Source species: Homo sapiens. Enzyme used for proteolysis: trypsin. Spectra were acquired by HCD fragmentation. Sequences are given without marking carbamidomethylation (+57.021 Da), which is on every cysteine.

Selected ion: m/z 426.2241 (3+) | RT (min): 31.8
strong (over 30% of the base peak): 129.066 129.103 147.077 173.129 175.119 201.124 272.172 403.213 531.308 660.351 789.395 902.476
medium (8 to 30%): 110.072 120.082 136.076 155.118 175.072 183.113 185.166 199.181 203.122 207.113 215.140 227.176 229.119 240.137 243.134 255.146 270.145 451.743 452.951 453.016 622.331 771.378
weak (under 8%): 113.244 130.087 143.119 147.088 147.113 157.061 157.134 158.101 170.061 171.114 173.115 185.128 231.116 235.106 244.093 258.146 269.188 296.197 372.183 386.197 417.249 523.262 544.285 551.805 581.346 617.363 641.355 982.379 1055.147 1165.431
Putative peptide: SSSLLEEKMPR
Posterior probability: 99%
Chemical formula: C53H93N15O19S; Calculated mass: 1275.6493 Da; Error: +0.9 ppm; Matched intensity: 65%; Residues whose order the peaks leave open: S3-L4
Peak assignments: 147.077 a2, 157.061 b2-H2O, 173.129 int(SL-CO), 175.072 b2, 175.119 y1, 183.113 int(SL-H2O), 199.181 int(LL-CO), 201.124 int(SL), 215.140 int(LE-CO), 227.176 int(LL), 240.137 int(EK-H2O), 243.134 int(LE), 244.093 b3-H2O, 255.146 y2-NH3, 258.146 int(EK), 272.172 y2, 386.197 y6-H2O++, 403.213 y3, 451.743 y7++, 531.308 y4, 551.805 y9++, 660.351 y5, 771.378 y6-H2O, 789.395 y6, 902.476 y7